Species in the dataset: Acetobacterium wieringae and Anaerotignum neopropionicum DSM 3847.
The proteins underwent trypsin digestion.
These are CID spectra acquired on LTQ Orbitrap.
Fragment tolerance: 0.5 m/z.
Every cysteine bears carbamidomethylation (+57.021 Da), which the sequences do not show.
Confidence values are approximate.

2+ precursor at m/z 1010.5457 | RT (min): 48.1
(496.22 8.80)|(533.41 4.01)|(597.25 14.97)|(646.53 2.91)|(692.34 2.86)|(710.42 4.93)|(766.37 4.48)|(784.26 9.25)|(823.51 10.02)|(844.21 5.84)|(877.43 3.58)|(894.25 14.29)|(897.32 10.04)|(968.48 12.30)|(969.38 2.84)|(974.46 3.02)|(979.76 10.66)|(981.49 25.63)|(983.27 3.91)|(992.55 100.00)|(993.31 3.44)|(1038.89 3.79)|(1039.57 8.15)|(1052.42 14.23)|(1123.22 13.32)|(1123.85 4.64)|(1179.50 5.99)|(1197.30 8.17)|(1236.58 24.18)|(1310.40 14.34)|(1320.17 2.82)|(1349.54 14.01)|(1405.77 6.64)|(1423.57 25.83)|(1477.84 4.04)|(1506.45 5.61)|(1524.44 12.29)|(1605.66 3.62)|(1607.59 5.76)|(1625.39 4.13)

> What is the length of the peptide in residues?
A total of 20 residues.

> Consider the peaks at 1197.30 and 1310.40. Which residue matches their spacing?
Taking the difference yields 113.10, in agreement with leucine or isoleucine (L/I), residue mass 113.08.

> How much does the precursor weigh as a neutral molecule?
The value is 2019.077 Da, the product of (m/z − 1.00728) and 2.

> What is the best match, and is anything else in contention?
ADEVGAQIIAASALLTTTM[Oxidation]K (prob. 0.85)

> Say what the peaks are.
  496.22 y4
  597.25 y5
  692.34 y6-H2O
  710.42 y6
  766.37 b8-H2O
  784.26 b8
  823.51 y7
  877.43 y8-NH3
  894.25 y8
  897.32 b9
  968.48 b10
  969.38 b10 M+1
  981.49 y9
  1039.57 b11
  1052.42 y10
  1123.22 y11
  1179.50 b13-H2O
  1197.30 b13
  1236.58 y12
  1310.40 b14
  1349.54 y13
  1405.77 b15-H2O
  1423.57 b15
  1477.84 y14
  1605.66 y16
  1607.59 b17-H2O